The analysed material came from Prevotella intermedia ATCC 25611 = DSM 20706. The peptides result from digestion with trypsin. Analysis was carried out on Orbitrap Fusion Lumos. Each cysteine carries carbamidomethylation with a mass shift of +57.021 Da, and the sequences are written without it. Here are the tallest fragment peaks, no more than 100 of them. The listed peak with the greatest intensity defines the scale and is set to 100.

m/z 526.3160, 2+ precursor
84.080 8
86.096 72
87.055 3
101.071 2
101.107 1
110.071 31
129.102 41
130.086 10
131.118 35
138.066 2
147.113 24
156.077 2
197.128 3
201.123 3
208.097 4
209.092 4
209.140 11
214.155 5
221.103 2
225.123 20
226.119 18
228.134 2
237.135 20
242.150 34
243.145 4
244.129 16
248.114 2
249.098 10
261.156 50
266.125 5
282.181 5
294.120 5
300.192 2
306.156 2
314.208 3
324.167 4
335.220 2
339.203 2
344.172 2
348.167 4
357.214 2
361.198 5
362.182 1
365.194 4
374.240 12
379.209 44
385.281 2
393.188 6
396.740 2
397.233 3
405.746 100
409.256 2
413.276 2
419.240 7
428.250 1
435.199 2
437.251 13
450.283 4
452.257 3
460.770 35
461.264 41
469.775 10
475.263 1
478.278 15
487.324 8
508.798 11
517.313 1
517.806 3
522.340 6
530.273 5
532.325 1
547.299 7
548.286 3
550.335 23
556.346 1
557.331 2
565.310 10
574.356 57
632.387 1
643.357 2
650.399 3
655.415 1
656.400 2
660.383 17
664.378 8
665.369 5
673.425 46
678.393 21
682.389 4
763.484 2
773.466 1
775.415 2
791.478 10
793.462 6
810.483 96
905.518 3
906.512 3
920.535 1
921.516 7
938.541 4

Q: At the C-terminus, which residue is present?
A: K, lysine.

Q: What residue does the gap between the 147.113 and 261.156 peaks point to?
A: Between the peaks lies a gap of 114.043, matching asparagine (N), for which the residue mass is 114.043.

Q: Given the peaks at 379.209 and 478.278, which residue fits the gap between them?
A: Delta = 99.069; match: valine (V) (residue mass 99.068).

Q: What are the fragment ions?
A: 84.080 imm. K-NH3, 86.096 imm. L/I, 87.055 imm. N, 101.071 imm. Q, 101.107 imm. K, 110.071 imm. H, 129.102 y1-H2O, 130.086 y1-NH3, 147.113 y1, 201.123 int(SL), 209.140 int(HV-CO), 214.155 a2, 225.123 b2-NH3, 228.134 int(IN), 237.135 int(HV), 242.150 b2, 243.145 y2-H2O, 244.129 y2-NH3, 261.156 y2, 266.125 int(QH), 282.181 int(VSL-H2O), 300.192 int(VSL), 306.156 int(HVS-H2O), 314.208 int(SLI), 324.167 int(HVS), 357.214 y3-NH3, 361.198 b3-H2O, 362.182 b3-NH3, 365.194 int(QHV), 374.240 y3, 379.209 b3, 396.740 y7-H2O(2+), 397.233 y7-NH3(2+), 405.746 y7(2+), 413.276 int(VSLI), 428.250 int(SLIN), 437.251 int(HVSL), 450.283 a4, 460.770 y8-H2O(2+), 461.264 y8-NH3(2+), 469.775 y8(2+), 478.278 b4, 487.324 y4, 517.313 p-H2O(2+), 517.806 p-NH3(2+), 547.299 b5-H2O, 548.286 b5-NH3, 556.346 y5-H2O, 557.331 y5-NH3, 565.310 b5, 574.356 y5, 650.399 a6, 655.415 y6-H2O, 656.400 y6-NH3, 660.383 b6-H2O, 673.425 y6, 678.393 b6, 763.484 a7, 773.466 b7-H2O, 791.478 b7, 793.462 y7-NH3, 810.483 y7, 905.518 b8, 920.535 y8-H2O, 921.516 y8-NH3, 938.541 y8

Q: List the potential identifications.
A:
1) IQHVSLINK | confident, 99%

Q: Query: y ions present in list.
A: y1, y2, y3, y4, y5, y6, y7 and y8.

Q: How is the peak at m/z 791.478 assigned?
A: That's b7 at m/z 791.478, in other words the first 7 residues (IQHVSLI), charge 1+.

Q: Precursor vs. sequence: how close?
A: Calculated m/z: 526.3166; error: -1.1 ppm.